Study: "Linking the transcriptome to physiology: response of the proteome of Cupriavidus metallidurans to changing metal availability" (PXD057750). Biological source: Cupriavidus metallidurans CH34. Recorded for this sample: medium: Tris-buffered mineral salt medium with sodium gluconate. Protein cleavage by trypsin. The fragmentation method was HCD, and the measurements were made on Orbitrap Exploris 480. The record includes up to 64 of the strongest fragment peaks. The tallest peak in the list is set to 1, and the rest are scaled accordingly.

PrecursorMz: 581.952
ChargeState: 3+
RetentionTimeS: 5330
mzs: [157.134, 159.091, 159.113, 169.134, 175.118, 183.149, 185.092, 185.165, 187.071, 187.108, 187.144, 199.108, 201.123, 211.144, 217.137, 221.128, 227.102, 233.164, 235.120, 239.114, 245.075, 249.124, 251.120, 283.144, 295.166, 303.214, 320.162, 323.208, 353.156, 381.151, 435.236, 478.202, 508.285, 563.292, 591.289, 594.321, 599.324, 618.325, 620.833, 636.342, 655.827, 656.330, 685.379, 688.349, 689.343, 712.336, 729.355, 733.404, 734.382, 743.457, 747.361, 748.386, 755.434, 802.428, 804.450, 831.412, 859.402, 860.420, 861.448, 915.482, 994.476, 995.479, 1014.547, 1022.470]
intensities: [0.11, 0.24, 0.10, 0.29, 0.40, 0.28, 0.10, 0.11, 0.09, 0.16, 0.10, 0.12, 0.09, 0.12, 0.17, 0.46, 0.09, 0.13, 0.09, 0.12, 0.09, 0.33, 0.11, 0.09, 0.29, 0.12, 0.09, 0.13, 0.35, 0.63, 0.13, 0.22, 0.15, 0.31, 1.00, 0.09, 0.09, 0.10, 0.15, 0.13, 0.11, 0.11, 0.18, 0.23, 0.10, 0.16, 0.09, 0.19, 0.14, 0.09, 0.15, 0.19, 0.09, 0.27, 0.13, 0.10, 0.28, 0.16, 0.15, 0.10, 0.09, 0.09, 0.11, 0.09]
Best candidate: GGEHPIPPKEEMFYL
Estimated confidence: 90%
Mods: none | Molecular formula: C81H118N18O23S | Calculated mass: 1742.8338 Da | Explained intensity: 29% | Protein match: Cytokinin riboside 5'-monophosphate phosphoribohydrolase (Rmet_2625, Q1LK24) | Residues: 225-239
Peak assignments:
ion	m/z
y2	295.166
b4	381.151
b5	478.202
b6	591.289
b7	688.349
a4	353.156
a6	563.292
int PPK	323.208
int PPKEEM	712.336